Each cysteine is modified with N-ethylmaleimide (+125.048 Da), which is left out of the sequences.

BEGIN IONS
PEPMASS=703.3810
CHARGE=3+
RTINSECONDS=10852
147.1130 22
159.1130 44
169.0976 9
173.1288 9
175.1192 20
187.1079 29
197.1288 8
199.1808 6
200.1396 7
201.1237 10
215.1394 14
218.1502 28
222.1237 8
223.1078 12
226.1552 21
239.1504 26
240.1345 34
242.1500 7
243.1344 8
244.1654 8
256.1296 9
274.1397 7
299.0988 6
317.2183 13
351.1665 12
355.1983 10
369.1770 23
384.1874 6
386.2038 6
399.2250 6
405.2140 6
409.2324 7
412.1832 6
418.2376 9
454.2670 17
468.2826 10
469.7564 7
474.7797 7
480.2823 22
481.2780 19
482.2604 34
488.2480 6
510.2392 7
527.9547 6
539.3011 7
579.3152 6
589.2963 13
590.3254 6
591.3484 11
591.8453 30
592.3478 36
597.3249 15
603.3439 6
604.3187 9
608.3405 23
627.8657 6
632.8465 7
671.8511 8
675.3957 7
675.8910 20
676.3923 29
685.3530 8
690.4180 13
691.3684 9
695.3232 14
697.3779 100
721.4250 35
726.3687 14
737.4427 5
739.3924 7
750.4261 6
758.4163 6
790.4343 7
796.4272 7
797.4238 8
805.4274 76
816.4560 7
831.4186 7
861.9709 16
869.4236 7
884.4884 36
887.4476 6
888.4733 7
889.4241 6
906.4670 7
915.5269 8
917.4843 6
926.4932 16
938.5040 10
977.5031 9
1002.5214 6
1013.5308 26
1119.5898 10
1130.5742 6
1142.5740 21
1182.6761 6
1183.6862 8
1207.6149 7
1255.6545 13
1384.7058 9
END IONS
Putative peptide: QKEIPKELEEYLQYVAK
Match probability: 0.99
Could also be: none found
Formula: C97H154N22O30 | Theoretical neutral mass: 2107.1201 Da | Matched intensity: 59% | Cleavages seen: 14 of 16 | From protein: Serine/threonine-protein phosphatase 4 regulatory subunit 2 (PPP4R2r, Q9W2U4) | Taxon: Drosophila melanogaster | Stretches of unproven order: Q1-K2, P5-K6
Assignments:
ion	m/z
y1	147.11
y2	218.15
y3	317.22
y3²⁺	159.11
y4	480.28
y5	608.34
y6	721.43
y7	884.49
y8	1013.53
y9	1142.57
y10	1255.65
y11	1384.71
y13²⁺	805.43
y14²⁺	861.97
y15²⁺	926.49
b3	386.20
y2-H2O	200.14
y2-NH3	201.12
y13-H2O²⁺	796.43
y15-H2O²⁺	917.48
b2-H2O	239.15
b2-NH3	240.13
b3-NH3	369.18
b4-H2O	481.28
b4-NH3	482.26
b5-NH3	579.32
b7-H2O²⁺	418.24
b8-H2O²⁺	474.78
b9-H2O²⁺	539.30
b10-NH3	1207.61
b10-NH3²⁺	604.32
b11-H2O²⁺	685.35
prec-H2O³⁺	697.38
int(EI-CO)	215.14
int(PK)	226.16
int(LQ)	242.15
int(EI)	243.13
int(PKE)	355.20
int(YLQ)	405.21
int(KEIP)	468.28
int(PKELE)	597.32
int(PKELEE)	726.37

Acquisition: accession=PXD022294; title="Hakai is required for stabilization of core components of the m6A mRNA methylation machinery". Biological source: Drosophila melanogaster. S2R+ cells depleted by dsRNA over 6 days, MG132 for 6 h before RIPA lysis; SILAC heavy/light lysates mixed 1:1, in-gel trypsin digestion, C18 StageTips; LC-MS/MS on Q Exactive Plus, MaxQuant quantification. Sample conditions: strain: S2R+; material: cells; genotype: control knockdown (lacZ dsRNA). For digestion, trypsin was used. MS/MS on Q Exactive Plus, fragmentation by HCD.